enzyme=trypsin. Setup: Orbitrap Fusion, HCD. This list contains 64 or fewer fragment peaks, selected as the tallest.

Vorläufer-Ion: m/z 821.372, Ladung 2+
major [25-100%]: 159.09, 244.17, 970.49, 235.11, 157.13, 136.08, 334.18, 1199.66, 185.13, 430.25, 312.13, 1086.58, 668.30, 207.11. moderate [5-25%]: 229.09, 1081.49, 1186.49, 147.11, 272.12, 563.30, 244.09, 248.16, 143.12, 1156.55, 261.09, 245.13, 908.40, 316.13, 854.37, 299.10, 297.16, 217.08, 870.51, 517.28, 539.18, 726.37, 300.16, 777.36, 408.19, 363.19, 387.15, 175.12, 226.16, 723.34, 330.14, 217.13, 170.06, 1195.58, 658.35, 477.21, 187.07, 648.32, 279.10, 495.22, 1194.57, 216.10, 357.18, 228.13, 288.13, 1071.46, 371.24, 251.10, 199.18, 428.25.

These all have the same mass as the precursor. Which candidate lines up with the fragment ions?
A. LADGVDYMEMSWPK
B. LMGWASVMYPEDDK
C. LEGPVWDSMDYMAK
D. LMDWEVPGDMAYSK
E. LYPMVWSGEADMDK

Answer: A, LADGVDYMEMSWPK.

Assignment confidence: 99%
Peak annotations: W immonium = 159.09, y2 = 244.17, a2 = 157.13, Y immonium = 136.08, b2 = 185.13, y3 = 430.25, y9 = 1186.49, y1 = 147.11, int. DGV = 272.12, int. ADG = 244.09, y7 = 908.40, y4 = 517.28, int. DYME = 539.18, b3 = 300.16, y6 = 777.36, int. DGVD = 387.15, y2-H2O = 226.16, y5 = 648.32, b4 = 357.18, y8 = 1071.46
Probable second peptide in the scan: GIWEGEPFYSIDTK, charge 2, m/z 821.39; its peaks: y2 = 248.16, y3 = 363.19, y5 = 563.30, y6 = 726.37, y8 = 970.49, y10 = 1156.55